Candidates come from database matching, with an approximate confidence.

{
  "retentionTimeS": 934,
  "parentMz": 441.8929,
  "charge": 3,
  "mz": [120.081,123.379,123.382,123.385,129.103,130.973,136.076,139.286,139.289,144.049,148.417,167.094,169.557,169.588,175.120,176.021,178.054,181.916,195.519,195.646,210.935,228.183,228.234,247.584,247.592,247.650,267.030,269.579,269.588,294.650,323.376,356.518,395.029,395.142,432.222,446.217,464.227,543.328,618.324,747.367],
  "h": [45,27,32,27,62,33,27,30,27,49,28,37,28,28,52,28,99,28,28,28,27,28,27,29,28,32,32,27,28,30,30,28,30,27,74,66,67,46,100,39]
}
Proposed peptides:
  [+57.0215]-HPATIESVQER | weak, 55%
  H[+57.0215]PATIESVQER | very weak, 15%
These differ only in where the modification sits.
Measured neutral mass: 1322.657 Da
Interpreted peaks for the leading candidate: 167.094 -> a1, 175.120 -> y1, 432.222 -> y3, 446.217 -> b4-H2O, 464.227 -> b4, 618.324 -> y5, 747.367 -> y6

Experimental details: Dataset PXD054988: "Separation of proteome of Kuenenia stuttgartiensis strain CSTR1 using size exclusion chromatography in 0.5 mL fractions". Sample source (organism): Candidatus Kuenenia stuttgartensis. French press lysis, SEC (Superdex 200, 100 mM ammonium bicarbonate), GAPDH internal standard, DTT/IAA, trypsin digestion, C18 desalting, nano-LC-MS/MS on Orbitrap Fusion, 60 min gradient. Conditions of this sample: run type: fraction series; strain: CSTR1; material: cell extract; extract: size exclusion fraction F18 (0.5 mL); fraction: F18. The protease used was trypsin. For these measurements the instrument was Orbitrap Fusion and fragmentation was done by HCD.